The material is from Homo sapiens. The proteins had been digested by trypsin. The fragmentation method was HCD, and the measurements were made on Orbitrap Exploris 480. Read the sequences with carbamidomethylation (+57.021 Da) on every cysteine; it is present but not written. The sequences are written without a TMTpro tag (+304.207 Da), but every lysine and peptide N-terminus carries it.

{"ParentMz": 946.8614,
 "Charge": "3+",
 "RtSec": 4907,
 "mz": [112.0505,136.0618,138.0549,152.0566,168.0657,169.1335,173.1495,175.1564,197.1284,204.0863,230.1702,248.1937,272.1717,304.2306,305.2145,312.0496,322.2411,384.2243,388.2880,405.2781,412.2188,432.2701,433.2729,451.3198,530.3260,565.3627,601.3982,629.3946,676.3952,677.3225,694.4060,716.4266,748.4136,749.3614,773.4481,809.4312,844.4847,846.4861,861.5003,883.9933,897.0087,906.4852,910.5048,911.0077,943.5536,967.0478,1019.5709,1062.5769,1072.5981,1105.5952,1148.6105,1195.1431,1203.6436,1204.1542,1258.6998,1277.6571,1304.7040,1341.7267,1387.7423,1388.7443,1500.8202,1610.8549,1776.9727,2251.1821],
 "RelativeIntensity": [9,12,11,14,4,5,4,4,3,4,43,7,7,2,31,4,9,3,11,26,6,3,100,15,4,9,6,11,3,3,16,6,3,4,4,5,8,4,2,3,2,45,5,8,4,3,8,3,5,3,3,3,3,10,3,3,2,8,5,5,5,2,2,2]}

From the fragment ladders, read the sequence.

The precursor m/z of 946.8614 at charge 3+ translates to a neutral mass of 2837.562 Da.

In the y series, reading runs from the C-terminus and begins at water plus a proton (19.018):
y1 451.3198: +432.3020 = K(+304.21)
y2 565.3627: +114.0429 = N
y3 694.4060: +129.0433 = E
y4 809.4312: +115.0252 = D
y5 906.4852: +97.0540 = P
y6 1019.5709: +113.0857 = L/I
y7 1148.6105: +129.0396 = E
y8 1277.6571: +129.0466 = E
From the last y ion to the whole peptide (MH+): 1560.91 = a gap of unknown composition

The b ions, taken from the N-terminus, build up from a proton (1.007):
b1 433.2729: +432.2656 = Q with the terminal +304.21
b2 530.3260: +97.0531 = P
b3 629.3946: +99.0686 = V
b4 716.4266: +87.0320 = S
b5 773.4481: +57.0215 = G
b6 844.4847: +71.0366 = A
b7 943.5536: +99.0689 = V
b8 1072.5981: +129.0445 = E

Between the cleavages of b 1072.5981 and y 1277.6571, by the precursor mass: 489.32 = tentatively G + K(+304.21), order unknown

The steps fix QPVSGAVE{489.32}EELPDENK, where a mass stands for residues that they leave open. L is written for L/I.

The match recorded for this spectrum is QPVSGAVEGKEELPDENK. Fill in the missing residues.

489.32 Da is GK(+304.21), whose residues add up to 489.324.
Total: 2837.559 Da calculated, 2837.562 Da from the precursor.

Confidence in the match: firm
Labelled peaks: int(PV-CO) (169.1335), int(PV) (197.1284), cleaved tag (305.2145), a1+ (405.2781), int(PVSGA) (412.2188), b1+ (433.2729), y1+ (451.3198), b2+ (530.3260), y2+ (565.3627), a3+ (601.3982), b3+ (629.3946), y3-H2O+ (676.3952), y3+ (694.4060), b4+ (716.4266), int(EGKE) (748.4136), b5+ (773.4481), y4+ (809.4312), b6+ (844.4847), y10++ (883.9933), y5+ (906.4852), b12++ (910.5048), b12++ iso1 (911.0077), b7+ (943.5536), b13++ (967.0478), y6+ (1019.5709), b8+ (1072.5981), y15++ (1105.5952), y7+ (1148.6105), y17-NH3++ (1195.1431), y17++ (1203.6436), y8+ (1277.6571)